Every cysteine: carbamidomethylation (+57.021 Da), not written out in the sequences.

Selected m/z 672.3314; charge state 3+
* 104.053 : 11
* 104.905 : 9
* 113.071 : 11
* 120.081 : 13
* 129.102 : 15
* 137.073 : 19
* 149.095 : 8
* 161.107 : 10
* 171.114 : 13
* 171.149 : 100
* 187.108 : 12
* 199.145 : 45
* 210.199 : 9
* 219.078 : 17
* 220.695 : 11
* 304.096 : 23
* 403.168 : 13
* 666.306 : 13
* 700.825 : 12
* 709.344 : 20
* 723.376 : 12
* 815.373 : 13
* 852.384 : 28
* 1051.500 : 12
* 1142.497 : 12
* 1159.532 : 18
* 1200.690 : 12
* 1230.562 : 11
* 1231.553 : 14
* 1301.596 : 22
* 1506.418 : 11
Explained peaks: 1159.532 -> y9; 1230.562 -> y10 +A; 1301.596 -> y11 +A; 700.825 -> y12++ +V; 852.384 -> y15++ +GMD; 199.145 -> b2 +VV; 129.102 -> y1-H2O; 187.108 -> y3-NH3++; 1142.497 -> y9-NH3; 815.373 -> y14-NH3++; 171.149 -> a2; 171.114 -> int. IG; 304.096 -> int. GMD; 403.168 -> int. GMDV; 104.053 -> M immonium; 120.081 -> F immonium
Peptide call: VVIGMDVAASEFYNEKDK
How sure: probable
Elemental formula: C89H139N21O30S
Share of listed intensity explained: 65%
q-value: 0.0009
Species: Physcomitrium patens
Order taken from the database: G4-D6, S10-K18

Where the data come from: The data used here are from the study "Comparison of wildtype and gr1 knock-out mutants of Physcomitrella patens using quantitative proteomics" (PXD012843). Organism of origin: Physcomitrium patens. Experimental condition: material: protonema; treatment: high light; time: 1 h; mixed genotypes: wild type background (plastid roGFP2 sensor line) and gr1 knockout. The proteins were cleaved with trypsin. MS instrument: Q Exactive | fragmentation: HCD.